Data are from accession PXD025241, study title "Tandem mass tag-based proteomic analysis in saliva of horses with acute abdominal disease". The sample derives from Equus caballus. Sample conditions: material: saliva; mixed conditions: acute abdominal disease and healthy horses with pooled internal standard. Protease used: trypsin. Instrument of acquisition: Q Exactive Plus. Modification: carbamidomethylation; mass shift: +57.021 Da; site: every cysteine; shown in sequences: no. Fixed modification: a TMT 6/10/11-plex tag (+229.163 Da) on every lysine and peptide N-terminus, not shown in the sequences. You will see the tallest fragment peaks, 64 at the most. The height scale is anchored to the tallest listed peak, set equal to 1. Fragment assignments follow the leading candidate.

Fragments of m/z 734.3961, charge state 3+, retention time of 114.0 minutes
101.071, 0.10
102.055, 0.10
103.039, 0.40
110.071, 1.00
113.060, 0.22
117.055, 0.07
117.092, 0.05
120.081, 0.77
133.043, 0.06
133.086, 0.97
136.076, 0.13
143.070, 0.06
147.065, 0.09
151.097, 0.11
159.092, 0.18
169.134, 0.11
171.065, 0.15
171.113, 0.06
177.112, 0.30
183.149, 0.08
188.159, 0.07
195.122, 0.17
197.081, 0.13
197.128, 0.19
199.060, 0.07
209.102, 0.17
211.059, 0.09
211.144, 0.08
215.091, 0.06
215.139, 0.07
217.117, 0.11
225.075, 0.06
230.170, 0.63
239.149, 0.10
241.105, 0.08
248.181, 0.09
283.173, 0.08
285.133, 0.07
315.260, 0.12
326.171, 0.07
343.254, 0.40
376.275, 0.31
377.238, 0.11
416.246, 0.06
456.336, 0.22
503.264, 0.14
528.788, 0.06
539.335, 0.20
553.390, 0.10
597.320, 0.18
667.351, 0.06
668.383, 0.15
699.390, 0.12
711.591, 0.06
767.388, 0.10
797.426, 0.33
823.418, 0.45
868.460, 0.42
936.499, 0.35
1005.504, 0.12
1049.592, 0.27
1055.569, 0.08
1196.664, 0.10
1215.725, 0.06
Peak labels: 102.055 = E immonium, 110.071 = H immonium, 120.081 = F immonium, 136.076 = Y immonium, 209.102 = int(HA), 230.170 = tag ion, 285.133 = int(FH), 376.275 = y1+, 377.238 = b1+, 503.264 = y6++, 539.335 = y2+, 597.320 = b3+, 667.351 = b9++, 668.383 = y3+, 767.388 = b11++, 797.426 = y4+, 823.418 = b5+, 868.460 = y5+, 936.499 = b6+, 1005.504 = y6+, 1049.592 = b7+, 1196.664 = b8+
Match: FYGPELLFHAEEYK
Posterior probability: 99%
Formula: C101[13C]8H155N19[15N]2O27
Error: +2.5 ppm
Share of listed intensity explained: 52%
Bond coverage: 11 of 13
Source protein: Albumin (ALB, P35747)
Location: 172-185
Species: Equus caballus
Stretches of unproven order: Y2-G3, P4-E5